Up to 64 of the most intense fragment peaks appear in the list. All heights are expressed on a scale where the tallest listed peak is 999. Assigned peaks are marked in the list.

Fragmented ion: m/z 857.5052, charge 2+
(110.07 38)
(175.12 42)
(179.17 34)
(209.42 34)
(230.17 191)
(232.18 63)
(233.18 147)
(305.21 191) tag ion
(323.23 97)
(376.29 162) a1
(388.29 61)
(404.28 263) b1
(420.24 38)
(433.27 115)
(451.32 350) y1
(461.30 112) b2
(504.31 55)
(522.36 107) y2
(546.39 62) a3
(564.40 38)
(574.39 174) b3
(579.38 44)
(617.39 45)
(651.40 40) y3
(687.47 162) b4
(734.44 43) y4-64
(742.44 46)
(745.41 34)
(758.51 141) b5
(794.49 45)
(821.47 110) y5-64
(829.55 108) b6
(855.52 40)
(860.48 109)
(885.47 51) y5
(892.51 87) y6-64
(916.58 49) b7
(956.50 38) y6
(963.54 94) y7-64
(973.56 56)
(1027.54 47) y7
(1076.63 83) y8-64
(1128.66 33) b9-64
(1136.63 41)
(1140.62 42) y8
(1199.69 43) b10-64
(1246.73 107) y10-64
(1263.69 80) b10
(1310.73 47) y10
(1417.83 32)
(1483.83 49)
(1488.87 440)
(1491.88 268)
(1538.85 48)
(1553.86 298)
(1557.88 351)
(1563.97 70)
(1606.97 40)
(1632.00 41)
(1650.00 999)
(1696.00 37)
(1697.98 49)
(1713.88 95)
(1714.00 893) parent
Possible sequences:
#1 [TMTpro]-VGILAASM[Oxidation]EAK[TMTpro]: almost certain
Modifications: a TMTpro tag on the N-terminus, oxidation on M8 and a TMTpro tag on K11; Formula: C63[13C]14H134N14[15N]4O22S; Theoretical neutral mass: 1712.9992 Da; Mass error: -1.9 ppm; Share of listed intensity explained: 47%; Bonds covered: 10 of 10; Source protein: LIM domain and actin-binding protein 1 (LIMA1, A0A9F2R0J9); Location: 176-186; Neutral mass: 1712.996 Da; Stretches of unproven order: none

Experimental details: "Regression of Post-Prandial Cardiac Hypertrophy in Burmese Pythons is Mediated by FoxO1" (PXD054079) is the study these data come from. Organism: Python bivittatus. The study asks how post-prandial cardiac hypertrophy in Burmese pythons regresses during fasting after a meal. Python ventricular tissue from several feeding timepoints (2 pythons per timepoint, 2 preparations per ventricle) was profiled by TMT-based proteomics alongside transcriptomics, and FoxO1 function was tested in cultured cardiomyocytes treated with post-fed python plasma. Digestion was done with trypsin. Spectrometer: Q Exactive HF-X. Where isotope peaks gave a fragment's charge, it was converted to its singly charged m/z.